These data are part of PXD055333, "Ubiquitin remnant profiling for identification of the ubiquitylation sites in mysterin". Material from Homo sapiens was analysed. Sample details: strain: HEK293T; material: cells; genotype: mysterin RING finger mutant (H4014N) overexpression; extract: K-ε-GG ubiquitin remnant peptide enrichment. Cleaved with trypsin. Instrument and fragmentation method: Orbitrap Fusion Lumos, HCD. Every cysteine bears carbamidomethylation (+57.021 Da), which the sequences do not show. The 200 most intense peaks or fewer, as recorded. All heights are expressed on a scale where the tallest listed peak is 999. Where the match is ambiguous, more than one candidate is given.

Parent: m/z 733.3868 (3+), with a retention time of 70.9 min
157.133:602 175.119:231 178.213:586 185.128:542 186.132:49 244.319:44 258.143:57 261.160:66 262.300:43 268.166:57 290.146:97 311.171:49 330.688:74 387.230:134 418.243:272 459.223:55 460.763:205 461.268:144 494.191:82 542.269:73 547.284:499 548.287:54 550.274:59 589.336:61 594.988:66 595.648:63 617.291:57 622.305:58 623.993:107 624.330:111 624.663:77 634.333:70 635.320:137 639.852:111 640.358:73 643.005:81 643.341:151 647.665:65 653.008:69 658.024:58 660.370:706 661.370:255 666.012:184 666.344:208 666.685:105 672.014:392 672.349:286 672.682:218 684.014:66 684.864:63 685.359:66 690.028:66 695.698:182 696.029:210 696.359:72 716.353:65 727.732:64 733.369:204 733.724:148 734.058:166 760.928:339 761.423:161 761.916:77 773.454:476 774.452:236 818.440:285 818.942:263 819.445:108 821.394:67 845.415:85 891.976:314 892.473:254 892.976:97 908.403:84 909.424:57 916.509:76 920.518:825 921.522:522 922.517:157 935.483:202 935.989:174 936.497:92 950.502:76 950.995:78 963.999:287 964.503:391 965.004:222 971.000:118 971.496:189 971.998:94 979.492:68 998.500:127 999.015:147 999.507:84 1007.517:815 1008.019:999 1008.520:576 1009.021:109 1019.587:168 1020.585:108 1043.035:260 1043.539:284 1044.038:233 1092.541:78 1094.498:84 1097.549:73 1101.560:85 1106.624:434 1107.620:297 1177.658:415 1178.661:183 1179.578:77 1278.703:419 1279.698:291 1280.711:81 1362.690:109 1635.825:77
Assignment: LASGSFDK[+114.0429]TASVFLLEKDR, confident, 99%
Modified residues: a diglycine remnant of ubiquitin on K8
Elemental formula: C97H156N26O32
Error: +0.3 ppm
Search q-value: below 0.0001
Protein: THO complex subunit 3 (THOC3, Q96J01)
Observed mass: 2197.139 Da
Order not shown by the fragments: none
Annotated peaks: a2 = 157.13, y1 = 175.12, b2 = 185.13, b2 isotope = 186.13, int(EK) = 258.14, int(FL) = 261.16, y2 = 290.15, b4-H2O = 311.17, y5++ = 330.69, y6++ = 387.23, y3 = 418.24, int(DK[+114.0429]T) = 459.22, y7++ = 460.76, y7++ isotope = 461.27, y4 = 547.28, y4 isotope = 548.29, y10++ = 589.34, y11++ = 639.85, y11++ isotope = 640.36, y16+++ = 643.01, y5-NH3 = 643.34, y5 = 660.37, y5 isotope = 661.37, y17+++ = 672.01, y17+++ isotope = 672.35, y17+++ 2nd isotope = 672.68, y12++ = 760.93, y12++ isotope = 761.42, y6 = 773.45, y6 isotope = 774.45, y13++ = 818.44, y13++ isotope = 818.94, y13++ 2nd isotope = 819.45, y14++ = 891.98, y14++ isotope = 892.47, y14++ 2nd isotope = 892.98, y7 = 920.52, y7 isotope = 921.52, y15++ = 935.48, y15++ isotope = 935.99, y15++ 2nd isotope = 936.50, y16++ = 964.00, y16++ isotope = 964.50, y16++ 2nd isotope = 965.00, y17-H2O++ = 998.50, y17-NH3++ = 999.02, y17++ = 1007.52, y17++ isotope = 1008.02, y17++ 2nd isotope = 1008.52, y17++ 3rd isotope = 1009.02, y8 = 1019.59, y8 isotope = 1020.59, y18++ = 1043.04, y18++ isotope = 1043.54, y18++ 2nd isotope = 1044.04, b10 = 1092.54, y9 = 1106.62, y9 isotope = 1107.62, y10 = 1177.66, y10 isotope = 1178.66, b11 = 1179.58, y11 = 1278.70, y11 isotope = 1279.70, y11 2nd isotope = 1280.71